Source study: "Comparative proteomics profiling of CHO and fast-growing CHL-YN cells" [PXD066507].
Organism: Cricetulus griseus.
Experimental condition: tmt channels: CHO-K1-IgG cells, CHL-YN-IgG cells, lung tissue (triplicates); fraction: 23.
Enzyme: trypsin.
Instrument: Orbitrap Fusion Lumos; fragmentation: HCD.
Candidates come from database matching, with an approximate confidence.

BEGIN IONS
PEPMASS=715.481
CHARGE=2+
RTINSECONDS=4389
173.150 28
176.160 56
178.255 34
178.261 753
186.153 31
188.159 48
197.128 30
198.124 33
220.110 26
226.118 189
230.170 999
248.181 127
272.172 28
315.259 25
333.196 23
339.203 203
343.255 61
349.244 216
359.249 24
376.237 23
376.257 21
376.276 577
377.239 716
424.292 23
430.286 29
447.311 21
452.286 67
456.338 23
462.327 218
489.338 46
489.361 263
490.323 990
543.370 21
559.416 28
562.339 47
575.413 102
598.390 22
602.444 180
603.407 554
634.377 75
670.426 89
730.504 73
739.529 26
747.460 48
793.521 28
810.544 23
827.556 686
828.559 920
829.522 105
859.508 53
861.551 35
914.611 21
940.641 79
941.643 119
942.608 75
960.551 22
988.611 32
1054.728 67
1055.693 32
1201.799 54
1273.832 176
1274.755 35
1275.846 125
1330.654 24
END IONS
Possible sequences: {"[TMT6plex]-FIIPQIIK[TMT6plex]": "99%"}
Mods: a TMT 6/10/11-plex tag on the N-terminus and a TMT 6/10/11-plex tag on K8 | Molecular formula: C65[13C]8H122N12[15N]2O14 | Calculated mass: 1428.9474 Da | Protein: L-lactate dehydrogenase (Ldhb, G3HH14) | Residues: 120-127 | Organism: Cricetulus griseus
Interpreted peaks:
376.276: y1
489.361: y2
602.444: y3
730.504: y4
827.556: y5
940.641: y6
377.239: b1
490.323: b2
603.407: b3
359.249: y1-NH3
349.244: a1
462.327: a2
575.413: a3
198.124: internal PQ-CO
226.118: internal PQ
339.203: internal IPQ
452.286: internal IIPQ
230.170: tag ion
Probable second peptide in the scan: [TMT6plex]-VFGTLLQPVTPSLADK[TMT6plex]/3 at m/z 715.43, with y3 562.339, b4 634.377, b5 747.460, y6 859.508, b7 988.611